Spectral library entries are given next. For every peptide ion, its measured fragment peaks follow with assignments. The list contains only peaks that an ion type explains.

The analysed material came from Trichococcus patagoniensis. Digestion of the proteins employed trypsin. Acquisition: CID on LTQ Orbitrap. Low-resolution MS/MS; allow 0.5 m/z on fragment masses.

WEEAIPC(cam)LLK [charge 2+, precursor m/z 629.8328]
260.18,6 y2
287.97,4 a2
316.08,38 b2
373.25,19 y3
444.78,22 b3
498.99,16 b4-17
500.02,5 b4-17 iso1
516.07,23 b4
612.23,49 y5-18 or b5-17
621.03,33 p-18(2+)
743.40,31 y6
814.62,20 y7
943.35,100 y8
1112.30,16 b9
ID confidence: 0.99

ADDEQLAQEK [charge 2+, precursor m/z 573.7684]
258.19,7 y2-18
276.19,32 y2
404.15,56 y3
413.11,9 b4-18
431.24,8 b4
457.13,8 y4-18
475.20,98 y4
480.75,19 y8(2+)
538.33,19 y9(2+)
541.10,16 b5-18
558.93,36 b5
564.69,93 p-18(2+)
588.21,35 y5
654.10,14 b6-18
672.06,100 b6
698.20,7 y6-18
716.30,44 y6
845.26,26 y7
853.22,9 b8-18
871.18,44 b8
960.12,45 y8
1000.32,16 b9
ID confidence: 0.99

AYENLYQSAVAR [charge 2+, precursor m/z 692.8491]
246.18,15 y2
345.15,29 y3
416.23,21 y4
461.05,9 b4-17
503.31,44 y5
574.02,20 b5-17
591.23,46 b5
631.28,49 y6
754.03,25 b6
794.38,100 y7
907.43,15 y8
969.17,16 b8
1021.37,25 y9
1150.42,9 y10
ID confidence: 0.99

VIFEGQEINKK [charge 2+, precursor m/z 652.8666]
213.06,3 b2
473.19,3 y8(2+)
489.12,3 b4
502.19,4 y4
546.82,100 y9(2+)
603.42,15 y10(2+)
631.30,3 y5
643.64,8 p-18(2+)
759.27,6 y6
760.39,2 y6 iso1
798.27,3 y7-18
803.32,4 b7
804.30,2 b7 iso1
816.28,40 y7
927.32,3 y8-18
945.33,17 y8
1075.47,6 y9-17
1076.56,2 y9-17 iso1
1092.31,42 y9
ID confidence: 0.99

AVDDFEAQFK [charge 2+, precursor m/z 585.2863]
286.20,4 b3
422.25,3 y3
576.39,13 p-18(2+)
622.27,10 y5
677.12,4 b6
884.43,8 y7
999.06,100 y8
1000.24,11 y8 iso1
1023.48,10 b9
ID confidence: 0.90